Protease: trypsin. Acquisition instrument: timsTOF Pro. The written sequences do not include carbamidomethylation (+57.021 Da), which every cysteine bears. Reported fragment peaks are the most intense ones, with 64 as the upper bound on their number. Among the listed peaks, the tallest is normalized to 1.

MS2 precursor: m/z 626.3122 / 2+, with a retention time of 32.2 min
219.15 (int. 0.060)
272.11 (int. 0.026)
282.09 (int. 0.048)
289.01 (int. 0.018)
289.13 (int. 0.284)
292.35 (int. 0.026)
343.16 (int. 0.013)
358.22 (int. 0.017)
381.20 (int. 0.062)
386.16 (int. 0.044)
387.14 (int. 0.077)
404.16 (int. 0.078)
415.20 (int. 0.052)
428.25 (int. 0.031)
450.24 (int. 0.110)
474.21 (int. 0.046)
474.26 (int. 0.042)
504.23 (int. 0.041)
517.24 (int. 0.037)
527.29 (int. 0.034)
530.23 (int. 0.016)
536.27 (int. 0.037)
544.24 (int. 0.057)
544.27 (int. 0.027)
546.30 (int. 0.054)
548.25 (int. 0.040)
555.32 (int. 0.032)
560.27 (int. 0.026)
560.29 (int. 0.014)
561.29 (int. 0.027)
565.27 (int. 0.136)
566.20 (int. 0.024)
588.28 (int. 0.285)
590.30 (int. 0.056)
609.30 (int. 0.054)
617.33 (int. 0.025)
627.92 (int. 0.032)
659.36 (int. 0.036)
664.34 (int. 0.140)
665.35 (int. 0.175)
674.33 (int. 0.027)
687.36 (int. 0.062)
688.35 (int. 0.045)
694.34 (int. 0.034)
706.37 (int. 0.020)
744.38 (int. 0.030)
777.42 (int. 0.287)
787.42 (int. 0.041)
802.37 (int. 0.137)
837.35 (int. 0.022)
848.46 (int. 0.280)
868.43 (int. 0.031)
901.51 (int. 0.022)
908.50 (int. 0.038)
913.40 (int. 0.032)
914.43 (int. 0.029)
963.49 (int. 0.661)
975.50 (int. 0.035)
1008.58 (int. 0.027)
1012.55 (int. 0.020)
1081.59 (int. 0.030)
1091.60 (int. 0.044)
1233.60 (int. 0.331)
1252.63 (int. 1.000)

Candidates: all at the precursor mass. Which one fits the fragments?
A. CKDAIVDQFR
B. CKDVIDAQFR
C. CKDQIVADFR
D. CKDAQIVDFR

CKDAIVDQFR (A).

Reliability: almost certain
Labelled peaks:
m/z 289.13: b2
m/z 343.16: int. VDQ
m/z 404.16: b3
m/z 428.25: int. KDAI
m/z 450.24: y3
m/z 546.30: y9²⁺
m/z 548.25: y4-NH3
m/z 565.27: y4
m/z 588.28: b5
m/z 664.34: y5
m/z 687.36: b6
m/z 777.42: y6
m/z 802.37: b7
m/z 848.46: y7
m/z 913.40: b8-NH3
m/z 963.49: y8
m/z 1091.60: y9